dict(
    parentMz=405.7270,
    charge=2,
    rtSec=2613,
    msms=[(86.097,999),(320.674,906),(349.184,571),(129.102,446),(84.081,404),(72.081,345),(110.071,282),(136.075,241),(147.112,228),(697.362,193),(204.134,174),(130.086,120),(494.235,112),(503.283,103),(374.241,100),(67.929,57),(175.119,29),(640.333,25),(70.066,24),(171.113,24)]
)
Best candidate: LGHEGLGK (0.99)
Modifications: none
Backbone bonds with an ion: 7 of 7
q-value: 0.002
Taxon: Pseudomonas putida
Peak assignments: 84.081 is immonium K-NH3; 86.097 is immonium L/I; 110.071 is immonium H; 129.102 is y1-H2O; 130.086 is y1-NH3; 147.112 is y1; 171.113 is b2; 204.134 is y2; 320.674 is y6++; 349.184 is y7++; 374.241 is y4; 494.235 is b5; 503.283 is y5; 697.362 is y7

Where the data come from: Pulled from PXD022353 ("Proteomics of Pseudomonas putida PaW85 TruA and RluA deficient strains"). Sample from Pseudomonas putida KT2440. Conditions of this sample: strain: PaW85 (KT2440 isogenic); material: whole cells; genotype: truA deletion; medium: M9 glucose + casamino acids; time: mid-log phase. The protein sample was treated with trypsin for digestion. Spectrometer: LTQ Orbitrap XL.